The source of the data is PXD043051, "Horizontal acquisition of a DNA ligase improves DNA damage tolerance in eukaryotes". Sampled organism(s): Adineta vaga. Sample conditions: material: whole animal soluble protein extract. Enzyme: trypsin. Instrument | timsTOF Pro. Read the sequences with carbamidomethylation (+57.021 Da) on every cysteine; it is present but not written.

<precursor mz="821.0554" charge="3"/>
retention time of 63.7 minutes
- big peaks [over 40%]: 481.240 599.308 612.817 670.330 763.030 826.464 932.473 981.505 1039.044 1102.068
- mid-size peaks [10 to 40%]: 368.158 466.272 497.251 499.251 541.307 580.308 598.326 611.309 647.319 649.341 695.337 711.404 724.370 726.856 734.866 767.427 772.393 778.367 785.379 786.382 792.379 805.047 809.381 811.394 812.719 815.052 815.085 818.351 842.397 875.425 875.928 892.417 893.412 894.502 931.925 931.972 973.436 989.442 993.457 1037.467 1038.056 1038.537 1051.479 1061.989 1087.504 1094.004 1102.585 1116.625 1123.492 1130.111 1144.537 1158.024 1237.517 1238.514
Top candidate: SGIILDVKPWDDETNMEELEK, very likely
Modified residues: none
Chemical formula: C107H169N25O39S
Monoisotopic mass: 2460.1730 Da
Error: -11.6 ppm
Explained intensity: 20%
Cleavages seen: 9 of 20
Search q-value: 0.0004
Measured neutral mass: 2460.144 Da
What each peak is: y5+ at 647.319, y6+ +M at 778.367, y7+ +N at 892.417, y8+ +T at 993.457, y10+ +DE at 1237.517, y13++ +PWD at 818.351, y15++ +VK at 931.925, y16++ +D at 989.442, b13++ at 734.866, b14++ +T at 785.379, b20++ at 1158.024, y17-NH3++ at 1037.467, y18-NH3++ at 1094.004, precursor-H2O+++ at 815.052, y10+ M+1 at 1238.514